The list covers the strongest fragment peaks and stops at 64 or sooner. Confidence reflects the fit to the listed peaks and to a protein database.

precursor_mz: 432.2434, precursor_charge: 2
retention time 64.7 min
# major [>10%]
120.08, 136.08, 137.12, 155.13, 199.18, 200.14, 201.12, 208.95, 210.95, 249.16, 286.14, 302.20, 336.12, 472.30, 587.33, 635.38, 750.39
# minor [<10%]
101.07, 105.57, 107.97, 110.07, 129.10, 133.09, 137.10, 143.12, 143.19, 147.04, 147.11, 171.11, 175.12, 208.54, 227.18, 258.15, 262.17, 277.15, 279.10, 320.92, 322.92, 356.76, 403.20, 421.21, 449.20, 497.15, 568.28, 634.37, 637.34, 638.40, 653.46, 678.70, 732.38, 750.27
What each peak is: {"155.13": "y1 +K(+8)", "302.20": "y2 +F", "472.30": "y4 +GL", "587.33": "y5 +D", "750.39": "y6 +Y", "277.15": "b2 +LY", "449.20": "b4 +DG", "137.12": "y1-H2O", "732.38": "y6-H2O", "249.16": "a2", "421.21": "a4", "143.12": "int GL-CO", "171.11": "int GL", "279.10": "int YD", "286.14": "int DGL", "336.12": "int YDG", "120.08": "immonium F", "136.08": "immonium Y"}
Top hit: LYDGLFK(+8)
How sure: very strong, 99%
Molecular formula: C36[13C]6H62N6[15N]2O11; Theoretical neutral mass: 862.4680 Da; Intensity explained: 72%; Backbone bonds with an ion: 6 of 6; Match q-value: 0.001; Source protein: DNA damage-binding protein 1 (DDB1, Q16531); Residues: 135-141; Protein's organism: Homo sapiens; Neutral mass: 862.472 Da

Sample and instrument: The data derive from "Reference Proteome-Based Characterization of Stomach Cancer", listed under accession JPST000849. This sample is of Homo sapiens origin. Conditions of this sample: strain: SNU-16; material: cells; health: stomach cancer; fraction: fraction 6. Cleavage enzyme: trypsin. Spectra from Q Exactive, fragmentation method HCD.